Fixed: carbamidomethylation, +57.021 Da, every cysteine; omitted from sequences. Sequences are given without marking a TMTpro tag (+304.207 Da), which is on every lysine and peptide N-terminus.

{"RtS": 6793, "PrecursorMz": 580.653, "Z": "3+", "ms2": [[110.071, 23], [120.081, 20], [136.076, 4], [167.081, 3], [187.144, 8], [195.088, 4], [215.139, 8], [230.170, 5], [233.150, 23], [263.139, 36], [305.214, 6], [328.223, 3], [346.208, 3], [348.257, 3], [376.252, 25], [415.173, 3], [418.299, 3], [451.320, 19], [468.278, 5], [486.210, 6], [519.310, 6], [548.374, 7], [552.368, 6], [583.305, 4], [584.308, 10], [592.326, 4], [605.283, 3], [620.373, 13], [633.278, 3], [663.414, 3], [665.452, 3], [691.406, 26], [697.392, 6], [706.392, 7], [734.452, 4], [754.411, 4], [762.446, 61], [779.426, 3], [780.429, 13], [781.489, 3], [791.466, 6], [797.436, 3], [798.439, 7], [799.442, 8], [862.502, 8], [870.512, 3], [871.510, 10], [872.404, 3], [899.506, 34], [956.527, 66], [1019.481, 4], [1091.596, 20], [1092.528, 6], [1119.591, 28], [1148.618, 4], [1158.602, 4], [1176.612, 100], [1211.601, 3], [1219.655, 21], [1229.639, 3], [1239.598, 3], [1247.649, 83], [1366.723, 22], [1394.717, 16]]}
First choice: APFAAHGYGAFLTL (0.99)
Formula: C78[13C]7H123N17[15N]2O20; Calculated mass: 1738.9367 Da; Intensity explained: 75%; Bonds covered: 11 of 13; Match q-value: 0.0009; Protein: Proteasome subunit beta type-2 (Psmb2, Q9R1P3); Protein positions: 127-140; Taxon: Mus musculus
Ions assigned: y(2) +TL = 233.150; b(1) +A = 376.252; b(3) +PF = 620.373; b(4) +A = 691.406; b(5) +A = 762.446; b(6) +H = 899.506; b(7) +G = 956.527; b(8) +Y = 1119.591; b(9) +G = 1176.612; b(10) +A = 1247.649; b(11) +F = 1394.717; b(12)^2 +L = 754.411; y(2)-H2O = 215.139; y(3)-H2O = 328.223; b(9)-H2O = 1158.602; b(10)-H2O = 1229.639; a(1) = 348.257; a(4) = 663.414; a(5) = 734.452; a(6) = 871.510; a(8) = 1091.596; a(9) = 1148.618; a(10) = 1219.655; a(11) = 1366.723; int HG = 195.088; int HGYG = 415.173; Imm-H = 110.071; Imm-F = 120.081; Imm-Y = 136.076; tag ion = 305.214

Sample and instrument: Origin (species): Mus musculus. Digest: trypsin. Recorded on Orbitrap Fusion Lumos.